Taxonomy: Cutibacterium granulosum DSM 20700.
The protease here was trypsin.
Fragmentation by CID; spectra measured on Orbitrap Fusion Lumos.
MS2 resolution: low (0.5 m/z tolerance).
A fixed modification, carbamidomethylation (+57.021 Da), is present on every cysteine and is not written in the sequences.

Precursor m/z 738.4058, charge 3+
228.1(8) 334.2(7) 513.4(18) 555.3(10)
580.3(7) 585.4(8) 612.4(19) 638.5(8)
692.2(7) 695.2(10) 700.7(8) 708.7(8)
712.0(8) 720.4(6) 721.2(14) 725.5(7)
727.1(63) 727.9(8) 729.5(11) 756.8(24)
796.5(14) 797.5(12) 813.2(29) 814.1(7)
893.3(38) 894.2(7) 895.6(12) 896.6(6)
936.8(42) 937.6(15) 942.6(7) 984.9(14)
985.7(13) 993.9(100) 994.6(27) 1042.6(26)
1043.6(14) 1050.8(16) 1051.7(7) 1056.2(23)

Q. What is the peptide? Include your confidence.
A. LNNSCIEDLIVTNTLPIRK, probability 0.99

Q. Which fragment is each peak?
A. 513.4 [y4], 727.1 [y6 +TL], 942.6 [y8 +TN], 692.2 [y12^2], 756.8 [y13^2 +E], 813.2 [y14^2 +I], 893.3 [y15^2 +C], 936.8 [y16^2 +S], 993.9 [y17^2 +N], 1050.8 [y18^2 +N], 700.7 [y18^3], 228.1 [b2 +LN]

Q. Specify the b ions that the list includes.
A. b2.

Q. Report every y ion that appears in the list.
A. y4, y6, y8, y12, y13, y14, y15, y16, y17 and y18.

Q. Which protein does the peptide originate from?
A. Ribose-phosphate pyrophosphokinase (prs, U1F756), residues 270 to 288.

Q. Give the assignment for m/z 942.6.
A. The annotation at m/z 942.6 is y8, which stands for the last 8 residues (TNTLPIRK), charge 1+.